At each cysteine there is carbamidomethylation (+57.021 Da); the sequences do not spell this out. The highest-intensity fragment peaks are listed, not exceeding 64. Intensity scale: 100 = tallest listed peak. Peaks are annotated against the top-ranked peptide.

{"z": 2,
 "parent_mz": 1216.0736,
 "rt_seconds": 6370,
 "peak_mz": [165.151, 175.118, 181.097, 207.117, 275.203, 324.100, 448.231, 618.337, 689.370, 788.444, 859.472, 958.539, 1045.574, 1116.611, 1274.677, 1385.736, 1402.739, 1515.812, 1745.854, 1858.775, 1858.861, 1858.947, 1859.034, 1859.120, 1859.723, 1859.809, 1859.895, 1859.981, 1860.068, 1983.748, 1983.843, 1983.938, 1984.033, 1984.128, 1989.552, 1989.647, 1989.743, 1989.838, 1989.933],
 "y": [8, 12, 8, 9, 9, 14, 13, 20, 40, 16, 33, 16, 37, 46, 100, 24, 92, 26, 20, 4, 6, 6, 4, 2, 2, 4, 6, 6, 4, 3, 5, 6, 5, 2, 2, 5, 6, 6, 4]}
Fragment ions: 175.118: y1 +R, 448.231: y4 +MAA, 618.337: y6 +GL, 689.370: y7 +A, 788.444: y8 +V, 859.472: y9 +A, 958.539: y10 +V, 1045.574: y11 +S, 1116.611: y12 +A, 1274.677: y14 +GT, 1402.739: y15 +Q, 1515.812: y16 +I, 1745.854: y18 +DD, 1859.895: y19 +N, 324.100: b2 +YC, 1983.938: b19, 1385.736: y15-NH3, 1989.933: y20-NH3
Best match: YCTFNDDIQGTASVAVAGLMAAR
Conf.: 99%
Mods: only the fixed ones
Elemental formula: C103H163N29O35S2
Calculated mass: 2430.1308 Da
Intensity explained: 83%
Backbone bonds with an ion: 15 of 22
Observed mass: 2430.133 Da
Stretches of unproven order: Y1-C2, T3-F4, G10-T11, G18-L19, M20-A22

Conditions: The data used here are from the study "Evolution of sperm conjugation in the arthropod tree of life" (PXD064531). The sample: organism: Cuerna striata; material: spermatostyles (pooled from several males); extract: SDS-PAGE gel slice, in-gel tryptic digest; fraction: gel slice 3. Proteolytic enzyme: trypsin. Tandem mass spectra were obtained on Orbitrap Fusion Lumos.